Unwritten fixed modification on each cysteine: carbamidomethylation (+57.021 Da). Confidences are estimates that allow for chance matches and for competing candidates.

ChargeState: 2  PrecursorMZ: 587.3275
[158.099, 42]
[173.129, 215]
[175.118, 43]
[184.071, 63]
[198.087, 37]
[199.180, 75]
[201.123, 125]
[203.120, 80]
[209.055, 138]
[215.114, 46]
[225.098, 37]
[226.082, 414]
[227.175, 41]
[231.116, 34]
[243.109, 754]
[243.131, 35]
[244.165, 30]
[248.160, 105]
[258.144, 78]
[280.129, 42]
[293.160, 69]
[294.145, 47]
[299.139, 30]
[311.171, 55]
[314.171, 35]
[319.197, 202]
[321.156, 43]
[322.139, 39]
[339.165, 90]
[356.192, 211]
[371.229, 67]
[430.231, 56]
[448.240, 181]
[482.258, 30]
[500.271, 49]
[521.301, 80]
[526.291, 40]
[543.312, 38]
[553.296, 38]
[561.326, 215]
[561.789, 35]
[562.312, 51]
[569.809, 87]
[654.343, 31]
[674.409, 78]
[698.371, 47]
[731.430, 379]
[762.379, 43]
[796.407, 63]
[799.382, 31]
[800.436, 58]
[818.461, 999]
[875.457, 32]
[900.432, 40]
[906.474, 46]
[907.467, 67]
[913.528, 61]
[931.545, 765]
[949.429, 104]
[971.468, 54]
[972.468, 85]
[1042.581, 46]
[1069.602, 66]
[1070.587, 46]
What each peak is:
m/z 818.461: y8+
m/z 931.545: y9+
m/z 243.109: b2+
m/z 226.082: b2-NH3+
m/z 731.430: y7+
m/z 561.326: y5+
m/z 173.129: internal LS-CO
m/z 356.192: b3+
m/z 319.197: y3+
m/z 448.240: y4+
m/z 201.123: internal LS
m/z 248.160: y2+
m/z 339.165: b3-NH3+
m/z 521.301: y10-H2O++
m/z 674.409: y6+
m/z 258.144: internal LSG
m/z 199.180: internal LL-CO
m/z 371.229: internal LSGL
m/z 913.528: y9-H2O+
m/z 430.231: y4-H2O+
m/z 215.114: a2+
m/z 1042.581: y10-NH3+
m/z 227.175: internal LL
m/z 543.312: y5-H2O+
m/z 225.098: b2-H2O+
m/z 314.171: internal LEA
m/z 243.131: internal LE
Ranking: {"NQLSGLLEATK": 0.99}
Modified residues: none
Chemical formula: C50H88N14O18
Matched intensity: 74%
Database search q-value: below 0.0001
Taxon: Aquifex aeolicus
Stretches of unproven order: N1-Q2, T10-K11

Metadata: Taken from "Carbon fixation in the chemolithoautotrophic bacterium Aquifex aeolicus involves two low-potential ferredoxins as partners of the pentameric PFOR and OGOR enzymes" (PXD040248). Taxonomy: Aquifex aeolicus. Sample details: strain: VF5; material: cells; medium: SME mineral medium with thiosulfate under H2/CO2; time: late exponential phase; extract: total protein extract (5% SDS), S-Trap digestion. Peptides were produced with trypsin as the protease. Fragmentation: HCD; instrument: Q Exactive.